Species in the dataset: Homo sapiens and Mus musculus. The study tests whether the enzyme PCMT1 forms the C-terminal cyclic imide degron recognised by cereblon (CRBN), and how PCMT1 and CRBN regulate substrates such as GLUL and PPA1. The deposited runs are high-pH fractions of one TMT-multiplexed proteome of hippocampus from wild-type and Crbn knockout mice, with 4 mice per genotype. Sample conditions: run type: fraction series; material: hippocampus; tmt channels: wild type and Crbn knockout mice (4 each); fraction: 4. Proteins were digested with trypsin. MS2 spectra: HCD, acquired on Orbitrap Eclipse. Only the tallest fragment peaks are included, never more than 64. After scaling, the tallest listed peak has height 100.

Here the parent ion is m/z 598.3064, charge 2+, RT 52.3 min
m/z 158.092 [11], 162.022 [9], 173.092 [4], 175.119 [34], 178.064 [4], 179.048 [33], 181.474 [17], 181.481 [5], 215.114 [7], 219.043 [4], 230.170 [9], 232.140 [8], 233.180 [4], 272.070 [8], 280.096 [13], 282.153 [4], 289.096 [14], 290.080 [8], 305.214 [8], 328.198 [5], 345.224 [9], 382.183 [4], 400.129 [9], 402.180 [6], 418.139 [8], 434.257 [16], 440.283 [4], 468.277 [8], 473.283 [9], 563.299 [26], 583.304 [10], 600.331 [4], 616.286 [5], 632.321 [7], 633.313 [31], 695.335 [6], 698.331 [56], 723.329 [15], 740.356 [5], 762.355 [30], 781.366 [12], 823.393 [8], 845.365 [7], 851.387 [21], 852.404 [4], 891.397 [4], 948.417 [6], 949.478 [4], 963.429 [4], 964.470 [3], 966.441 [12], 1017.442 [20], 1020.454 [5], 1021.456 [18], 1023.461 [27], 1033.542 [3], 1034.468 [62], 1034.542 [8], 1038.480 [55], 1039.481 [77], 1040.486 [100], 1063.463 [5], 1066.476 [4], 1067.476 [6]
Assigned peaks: 175.119 y1; 232.140 y2; 345.224 y3; 473.283 y4; 633.313 y5; 762.355 y6; 434.257 b1; 563.299 b2; 723.329 b3; 851.387 b4; 964.470 b5; 158.092 y1-17; 215.114 y2-17; 328.198 y3-17; 616.286 y5-17; 695.335 a3; 823.393 a4; 400.129 internal EC[+57.0215]Q-18; 402.180 internal C[+57.0215]QL; 418.139 internal EC[+57.0215]Q; 305.214 tag ion
Possible sequences:
1. [+304.2071]-EEC[+57.0215]QLGR 0.99
Formula: C42[13C]7H83N13[15N]2O17S | Precursor error: -0.4 ppm | Intensity explained: 29% | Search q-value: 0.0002 | From protein: Tetraspanin-18 (Tspan18, Q80WR1) | Residues: 192-198 | Protein's organism: Mus musculus | Measured neutral mass: 1194.598 Da